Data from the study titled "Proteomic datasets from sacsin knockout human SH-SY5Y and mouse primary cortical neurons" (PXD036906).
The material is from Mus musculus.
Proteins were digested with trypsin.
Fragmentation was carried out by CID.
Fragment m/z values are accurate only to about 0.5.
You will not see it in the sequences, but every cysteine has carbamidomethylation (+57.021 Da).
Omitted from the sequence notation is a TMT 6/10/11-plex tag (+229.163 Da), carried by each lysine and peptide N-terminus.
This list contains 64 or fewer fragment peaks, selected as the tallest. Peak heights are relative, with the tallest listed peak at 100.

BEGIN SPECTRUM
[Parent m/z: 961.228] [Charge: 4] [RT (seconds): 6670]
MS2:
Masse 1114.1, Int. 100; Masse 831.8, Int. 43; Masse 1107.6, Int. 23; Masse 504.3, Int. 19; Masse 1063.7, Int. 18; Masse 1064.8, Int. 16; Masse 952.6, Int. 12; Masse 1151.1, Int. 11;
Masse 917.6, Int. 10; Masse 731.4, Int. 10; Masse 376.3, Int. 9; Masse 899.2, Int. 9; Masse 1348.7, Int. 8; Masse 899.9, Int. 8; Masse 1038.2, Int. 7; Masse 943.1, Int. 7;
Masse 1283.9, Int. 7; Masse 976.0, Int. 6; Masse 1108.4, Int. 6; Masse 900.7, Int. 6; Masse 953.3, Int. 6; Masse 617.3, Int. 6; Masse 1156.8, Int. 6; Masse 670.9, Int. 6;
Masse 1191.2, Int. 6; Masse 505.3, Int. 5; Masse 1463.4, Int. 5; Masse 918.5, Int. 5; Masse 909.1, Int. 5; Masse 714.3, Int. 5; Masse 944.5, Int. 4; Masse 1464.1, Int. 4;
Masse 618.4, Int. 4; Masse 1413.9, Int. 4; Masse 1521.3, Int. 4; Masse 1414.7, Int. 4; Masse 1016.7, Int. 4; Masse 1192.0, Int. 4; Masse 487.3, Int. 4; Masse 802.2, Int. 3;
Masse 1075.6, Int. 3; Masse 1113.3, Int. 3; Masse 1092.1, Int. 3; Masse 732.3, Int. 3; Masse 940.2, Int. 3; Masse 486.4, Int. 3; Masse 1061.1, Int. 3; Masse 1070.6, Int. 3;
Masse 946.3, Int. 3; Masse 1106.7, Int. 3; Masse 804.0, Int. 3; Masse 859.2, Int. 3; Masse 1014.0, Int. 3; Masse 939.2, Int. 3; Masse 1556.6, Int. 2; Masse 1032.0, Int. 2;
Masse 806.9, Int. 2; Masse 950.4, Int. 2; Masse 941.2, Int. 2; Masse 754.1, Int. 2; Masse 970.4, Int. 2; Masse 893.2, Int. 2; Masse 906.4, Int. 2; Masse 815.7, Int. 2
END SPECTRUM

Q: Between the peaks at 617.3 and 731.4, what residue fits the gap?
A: The residue matching the gap of 114.1 is asparagine (N), residue mass 114.0.

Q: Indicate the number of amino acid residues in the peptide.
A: The peptide has 31 residues.

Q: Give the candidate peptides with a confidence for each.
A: FCDDILDSYFRPGPGGVSPAGQEMVDANLQK
Assignment confidence: almost certain, 99%
Also possible: nothing close

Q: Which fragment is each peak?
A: y1 at 376.3; y2-H2O at 486.4; y2-NH3 at 487.3; y2 at 504.3; y2 M+1 at 505.3; y3 at 617.3; y4 at 731.4; y4 M+1 at 732.3; b11^2+ at 831.8; y6 at 917.6; y6 M+1 at 918.5; y7 at 1016.7; b17^2+ at 1063.7; b20^2+ at 1191.2; b24^2+ at 1413.9; b25^2+ at 1463.4

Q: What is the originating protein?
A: Metaxin (Mtx3, D3YTP3), residues 232 to 262.

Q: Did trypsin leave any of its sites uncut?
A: None.